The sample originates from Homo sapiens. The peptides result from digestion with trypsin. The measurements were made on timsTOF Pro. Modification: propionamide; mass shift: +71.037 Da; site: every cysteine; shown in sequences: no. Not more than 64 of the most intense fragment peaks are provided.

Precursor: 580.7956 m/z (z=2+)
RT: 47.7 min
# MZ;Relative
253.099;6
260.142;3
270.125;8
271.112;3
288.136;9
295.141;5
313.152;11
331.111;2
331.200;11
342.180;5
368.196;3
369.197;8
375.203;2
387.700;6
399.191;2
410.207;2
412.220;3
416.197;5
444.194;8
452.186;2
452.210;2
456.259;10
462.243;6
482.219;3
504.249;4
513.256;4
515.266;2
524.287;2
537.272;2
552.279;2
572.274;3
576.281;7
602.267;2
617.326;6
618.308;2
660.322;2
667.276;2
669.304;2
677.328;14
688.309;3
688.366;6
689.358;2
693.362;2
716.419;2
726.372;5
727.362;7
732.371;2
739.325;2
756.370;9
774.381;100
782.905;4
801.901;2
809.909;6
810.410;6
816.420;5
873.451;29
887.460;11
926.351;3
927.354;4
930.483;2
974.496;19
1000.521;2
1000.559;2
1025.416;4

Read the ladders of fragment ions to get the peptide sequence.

The precursor at m/z 580.7956, charge 2+, has a neutral mass of 1159.577 Da.

y series read C-terminus first; origin at water plus a proton (19.018):
y? 331.200: +312.182 = a gap, not read here
y? 462.243: +131.043 = M
y? 576.281: +114.038 = N
y? 677.328: +101.047 = T
y? 774.381: +97.053 = P
y? 873.451: +99.070 = V
y? 974.496: +101.045 = T
Going from the last y ion to the whole peptide (MH+): 186.09 = W

Sequence with mass gaps: WTVPTNM<gap 312.182>.

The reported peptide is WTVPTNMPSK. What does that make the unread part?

- PSK: calculated 312.180, observed 312.182
Its calculated mass is 1159.570 Da, and the precursor gives 1159.577.

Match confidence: near certain
Assignments:
ion	m/z
y7	774.381
y8	873.451
y9	974.496
y6	677.328
y3	331.200
int. PTN	313.152
b2	288.136
y7-H2O	756.370
b2-H2O	270.125
b3-H2O	369.197
int. PTNM	444.194
y5	576.281
y7(2+)	387.700
y4	462.243
int. PTN-H2O	295.141
int. VPTN	412.220
precursor-NH3(2+)	572.274
a2	260.142